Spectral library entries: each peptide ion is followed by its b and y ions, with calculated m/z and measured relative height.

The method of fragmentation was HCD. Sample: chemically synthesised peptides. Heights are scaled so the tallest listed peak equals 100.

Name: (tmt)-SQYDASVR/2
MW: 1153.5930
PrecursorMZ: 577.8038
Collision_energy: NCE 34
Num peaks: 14
175.119 64 y(1)+
274.187 2 y(2)+
317.202 11 b(1)+
361.219 3 y(3)+
432.257 100 y(4)+
445.261 11 b(2)+
547.283 3 y(5)+
608.324 9 b(3)+
710.347 6 y(6)+
723.351 81 b(4)+
794.388 14 b(5)+
838.405 7 y(7)+
881.420 30 b(6)+
980.489 11 b(7)+

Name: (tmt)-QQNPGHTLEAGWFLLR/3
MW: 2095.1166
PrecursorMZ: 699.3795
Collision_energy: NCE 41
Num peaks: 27
120.081 7 F immonium
175.119 34 y(1)+
288.203 5 y(2)+
358.229 30 b(1)+
401.287 5 y(3)+
446.235 19 b(6)++
486.287 44 b(2)+
496.272 1 y(8)++
496.759 16 b(7)++
548.355 6 y(4)+
553.301 2 b(8)++
600.330 100 b(3)+
617.823 5 b(9)++
653.341 2 b(10)++
681.852 4 b(11)++
697.383 12 b(4)+
734.435 4 y(5)+
754.405 88 b(5)+
791.456 16 y(6)+
862.493 31 y(7)+
891.463 2 b(6)+
991.536 26 y(8)+
1104.620 22 y(9)+
1205.668 20 y(10)+
1342.727 2 y(11)+
1399.748 2 y(12)+
1496.801 2 y(13)+

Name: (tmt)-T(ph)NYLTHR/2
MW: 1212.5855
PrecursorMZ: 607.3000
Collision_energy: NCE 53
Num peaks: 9
175.119 100 y(1)+
312.178 16 y(2)+
411.184 2 b(1)+
413.226 11 y(3)+
525.227 2 b(2)+
526.310 5 y(4)+
688.290 2 b(3)+
689.373 3 y(5)+
803.416 2 y(6)+

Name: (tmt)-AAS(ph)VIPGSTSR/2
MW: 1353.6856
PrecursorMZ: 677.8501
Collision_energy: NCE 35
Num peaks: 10
175.119 49 y(1)+
262.151 9 y(2)+
301.207 59 b(1)+
363.199 5 y(3)+
372.244 31 b(2)+
450.231 3 y(4)+
604.305 100 y(6)+
717.389 17 y(7)+
751.395 17 b(5)+
816.457 27 y(8)+

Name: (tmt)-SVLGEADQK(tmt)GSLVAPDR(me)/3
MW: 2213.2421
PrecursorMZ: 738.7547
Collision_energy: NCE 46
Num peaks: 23
189.135 100 y(1)+
304.162 2 y(2)+
317.202 70 b(1)+
401.214 13 y(3)+
416.271 47 b(2)+
472.251 14 y(4)+
529.355 20 b(3)+
571.320 7 y(5)+
586.376 16 b(4)+
593.361 3 y(9)++
657.391 5 y(10)++
684.404 4 y(6)+
693.903 2 b(9)++
715.419 20 b(5)+
722.414 6 b(10)++
765.930 6 b(11)++
771.436 4 y(7)+
786.456 5 b(6)+
822.472 4 b(12)++
828.457 9 y(8)+
872.006 2 b(13)++
901.483 18 b(7)+
1029.541 6 b(8)+

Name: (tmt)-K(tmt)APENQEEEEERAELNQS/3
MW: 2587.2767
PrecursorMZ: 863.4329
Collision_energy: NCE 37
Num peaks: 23
234.108 14 y(2)+
294.218 30 b(1)++
329.736 43 b(2)++
442.784 86 b(4)++
499.805 66 b(5)++
563.835 63 b(6)++
587.428 34 b(1)+
628.356 100 b(7)++
658.465 25 b(2)+
692.877 72 b(8)++
757.399 36 b(9)++
817.416 15 y(7)+
821.920 41 b(10)++
886.441 38 b(11)++
946.459 34 y(8)+
1064.532 44 b(14)++
1075.501 17 y(9)+
1121.074 12 b(15)++
1178.095 39 b(16)++
1204.544 34 y(10)+
1333.587 28 y(11)+
1462.629 29 y(12)+
1930.826 14 y(16)+

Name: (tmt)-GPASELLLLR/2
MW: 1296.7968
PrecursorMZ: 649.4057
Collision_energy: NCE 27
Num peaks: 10
175.119 100 y(1)+
287.192 61 b(1)+
506.314 21 y(9)++
627.455 62 y(5)+
671.356 53 b(5)+
784.440 20 b(6)+
897.524 36 b(7)+
1010.608 33 b(8)+
1011.620 53 y(9)+
1123.692 51 b(9)+

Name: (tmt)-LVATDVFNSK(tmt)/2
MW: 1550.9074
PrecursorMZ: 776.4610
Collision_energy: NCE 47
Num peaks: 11
343.254 100 b(1)+
376.276 15 y(1)+
442.323 34 b(2)+
463.308 29 y(2)+
513.360 13 b(3)+
577.351 5 y(3)+
614.407 4 b(4)+
724.419 3 y(4)+
729.434 29 b(5)+
823.488 2 y(5)+
828.503 3 b(6)+

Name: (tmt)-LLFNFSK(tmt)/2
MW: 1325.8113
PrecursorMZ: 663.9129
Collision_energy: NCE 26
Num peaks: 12
343.254 100 b(1)+
376.276 24 y(1)+
456.338 82 b(2)+
463.308 37 y(2)+
603.407 46 b(3)+
610.376 27 y(3)+
717.450 29 b(4)+
724.419 54 y(4)+
864.518 21 b(5)+
871.488 81 y(5)+
951.550 13 b(6)+
984.572 85 y(6)+

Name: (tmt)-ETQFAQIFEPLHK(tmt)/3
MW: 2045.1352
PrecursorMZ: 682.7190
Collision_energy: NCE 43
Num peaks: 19
257.171 58 y(2)++
313.713 10 y(3)++
359.213 17 b(1)+
362.239 10 y(4)++
376.276 93 y(1)+
460.260 17 b(2)+
513.335 82 y(2)+
588.319 100 b(3)+
626.419 18 y(3)+
723.471 58 y(4)+
735.387 76 b(4)+
806.425 58 b(5)+
852.514 5 y(5)+
934.483 71 b(6)+
999.582 5 y(6)+
1047.567 9 b(7)+
1112.667 1 y(7)+
1194.636 3 b(8)+
1323.678 2 b(9)+

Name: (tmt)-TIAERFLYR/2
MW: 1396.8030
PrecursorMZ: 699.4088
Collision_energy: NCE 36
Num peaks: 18
175.119 100 y(1)+
331.218 33 b(1)+
338.182 8 y(2)+
400.745 10 b(5)++
444.302 17 b(2)+
451.266 5 y(3)+
474.279 3 b(6)++
515.339 24 b(3)+
530.821 12 b(7)++
534.303 8 y(8)++
598.335 31 y(4)+
612.353 20 b(8)++
644.382 24 b(4)+
754.436 18 y(5)+
947.551 5 b(6)+
954.516 9 y(7)+
1060.635 6 b(7)+
1067.600 10 y(8)+

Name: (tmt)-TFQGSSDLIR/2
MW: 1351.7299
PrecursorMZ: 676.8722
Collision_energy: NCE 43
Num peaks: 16
175.119 100 y(1)+
288.203 12 y(2)+
331.218 38 b(1)+
401.287 80 y(3)+
478.286 21 b(2)+
516.314 4 y(4)+
603.346 3 y(5)+
606.345 16 b(3)+
663.366 11 b(4)+
747.400 8 y(7)+
750.398 6 b(5)+
837.430 3 b(6)+
875.458 4 y(8)+
952.457 43 b(7)+
1022.527 6 y(9)+
1065.541 4 b(8)+